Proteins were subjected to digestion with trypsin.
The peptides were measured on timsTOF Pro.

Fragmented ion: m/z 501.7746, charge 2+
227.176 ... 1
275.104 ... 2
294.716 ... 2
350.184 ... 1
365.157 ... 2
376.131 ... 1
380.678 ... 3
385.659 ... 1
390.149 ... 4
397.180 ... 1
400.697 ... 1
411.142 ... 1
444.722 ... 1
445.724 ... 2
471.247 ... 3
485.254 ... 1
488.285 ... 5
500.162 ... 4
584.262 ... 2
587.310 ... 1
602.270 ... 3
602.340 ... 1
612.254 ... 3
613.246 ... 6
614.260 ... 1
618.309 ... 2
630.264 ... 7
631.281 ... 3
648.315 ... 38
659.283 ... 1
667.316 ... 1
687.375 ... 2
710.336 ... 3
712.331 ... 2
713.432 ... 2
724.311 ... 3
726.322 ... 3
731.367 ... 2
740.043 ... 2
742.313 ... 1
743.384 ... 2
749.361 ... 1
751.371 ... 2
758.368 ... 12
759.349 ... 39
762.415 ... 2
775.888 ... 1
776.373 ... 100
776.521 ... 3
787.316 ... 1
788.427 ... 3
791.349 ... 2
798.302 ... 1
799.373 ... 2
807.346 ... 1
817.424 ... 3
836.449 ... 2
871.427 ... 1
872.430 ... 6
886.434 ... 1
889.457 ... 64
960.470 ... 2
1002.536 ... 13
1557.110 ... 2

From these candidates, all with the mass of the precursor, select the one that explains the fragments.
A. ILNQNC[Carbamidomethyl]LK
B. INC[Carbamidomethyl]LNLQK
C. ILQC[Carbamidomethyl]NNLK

Option C. Matched fragment ions of the b and y series: 3 for A, 1 for B and 5 for C.

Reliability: 99%
Peak annotations:
ion	m/z
y6	776.37
y7	889.46
y6-NH3	759.35
y5	648.32
precursor	1002.54
y7-NH3	872.43
y4	488.29
b6-NH3	726.32
b2	227.18